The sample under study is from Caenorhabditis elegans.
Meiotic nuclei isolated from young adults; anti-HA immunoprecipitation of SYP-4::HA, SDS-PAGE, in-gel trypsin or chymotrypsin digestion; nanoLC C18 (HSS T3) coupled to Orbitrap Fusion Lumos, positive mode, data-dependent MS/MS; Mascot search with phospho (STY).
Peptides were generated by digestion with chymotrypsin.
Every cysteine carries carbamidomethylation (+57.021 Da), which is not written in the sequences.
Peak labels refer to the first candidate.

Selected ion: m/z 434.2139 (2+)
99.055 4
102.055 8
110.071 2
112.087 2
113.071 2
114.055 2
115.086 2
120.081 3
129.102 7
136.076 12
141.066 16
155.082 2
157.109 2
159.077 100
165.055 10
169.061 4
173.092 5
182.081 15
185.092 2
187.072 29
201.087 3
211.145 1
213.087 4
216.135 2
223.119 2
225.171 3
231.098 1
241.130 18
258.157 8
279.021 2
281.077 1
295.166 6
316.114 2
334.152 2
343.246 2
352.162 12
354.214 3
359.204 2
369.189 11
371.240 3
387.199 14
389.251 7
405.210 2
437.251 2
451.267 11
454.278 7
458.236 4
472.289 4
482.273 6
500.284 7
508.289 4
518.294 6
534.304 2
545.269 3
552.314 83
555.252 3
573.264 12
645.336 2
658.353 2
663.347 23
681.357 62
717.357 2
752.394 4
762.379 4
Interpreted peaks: 182.08 y1+ | 295.17 y2+ | 451.27 y3+ | 552.31 y4+ | 681.36 y5+ | 752.39 y6+ | 187.07 b2+ | 316.11 b3+ | 573.26 b5+ | 534.30 y4-H2O+ | 663.35 y5-H2O+ | 169.06 b2-H2O+ | 555.25 b5-H2O+ | 159.08 a2+ | 545.27 a5+ | 173.09 internal-AE-CO | 201.09 internal-AE | 213.09 internal-ET-H2O | 231.10 internal-ET | 258.16 internal-TR | 369.19 internal-ETR-H2O | 371.24 internal-TRI | 387.20 internal-ETR | 458.24 internal-AETR | 500.28 internal-ETRI | 102.06 imm. E | 112.09 imm. R-NH3 | 136.08 imm. Y
Match: DAETRIY
Chance of being right: 99%
Mods: none | Elemental formula: C37H58N10O14 | Precursor error: -0.2 ppm | Explained intensity: 75% | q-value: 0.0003 | From protein: UDP-glucuronosyltransferase (ugt-26, H2KYQ0) | Position in protein: 226-232 | Protein's organism: Caenorhabditis elegans | Measured neutral mass: 866.413 Da | Order not fixed by the main ion series: none